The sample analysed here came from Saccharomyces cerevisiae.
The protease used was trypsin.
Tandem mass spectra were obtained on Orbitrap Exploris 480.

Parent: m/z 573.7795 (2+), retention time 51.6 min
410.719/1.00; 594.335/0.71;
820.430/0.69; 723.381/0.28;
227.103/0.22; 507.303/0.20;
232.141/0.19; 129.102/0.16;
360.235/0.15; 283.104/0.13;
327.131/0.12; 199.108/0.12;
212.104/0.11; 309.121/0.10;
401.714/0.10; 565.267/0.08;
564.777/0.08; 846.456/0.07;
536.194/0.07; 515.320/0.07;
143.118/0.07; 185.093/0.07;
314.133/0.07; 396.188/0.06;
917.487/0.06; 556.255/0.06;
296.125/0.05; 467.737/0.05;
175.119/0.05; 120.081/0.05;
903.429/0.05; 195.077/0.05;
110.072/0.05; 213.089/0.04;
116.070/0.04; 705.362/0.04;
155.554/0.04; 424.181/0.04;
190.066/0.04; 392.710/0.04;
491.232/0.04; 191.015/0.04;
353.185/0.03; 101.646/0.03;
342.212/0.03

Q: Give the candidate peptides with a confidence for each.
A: [Gln->pyro-Glu]-QTNPESFKGR [0.99]

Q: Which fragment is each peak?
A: 120.081 = imm F | 175.119 = y1 | 185.093 = a2 | 195.077 = b2-H2O | 199.108 = int. PE-CO | 212.104 = int. NP | 213.089 = b2 | 227.103 = int. PE | 232.141 = y2 | 296.125 = int. PES-H2O | 309.121 = b3-H2O | 314.133 = int. PES | 327.131 = b3 | 353.185 = y6-H2O^2+ | 360.235 = y3 | 396.188 = a4 | 401.714 = y7-H2O^2+ | 410.719 = y7^2+ | 424.181 = b4 | 467.737 = y8^2+ | 507.303 = y4 | 536.194 = b5-NH3 | 564.777 = precursor-H2O^2+ | 565.267 = precursor-NH3^2+ | 594.335 = y5 | 705.362 = y6-H2O | 723.381 = y6 | 820.430 = y7

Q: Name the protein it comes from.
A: Mitochondrial GTP/GDP carrier protein 1 (GGC1, P38988), residues 147 to 156.

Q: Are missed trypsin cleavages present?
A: 1, namely after K8.

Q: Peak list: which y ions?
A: y1, y2, y3, y4, y5, y6, y7 and y8.

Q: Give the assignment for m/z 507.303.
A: Identity of m/z 507.303: y4 - the last 4 residues (FKGR), charge 1+.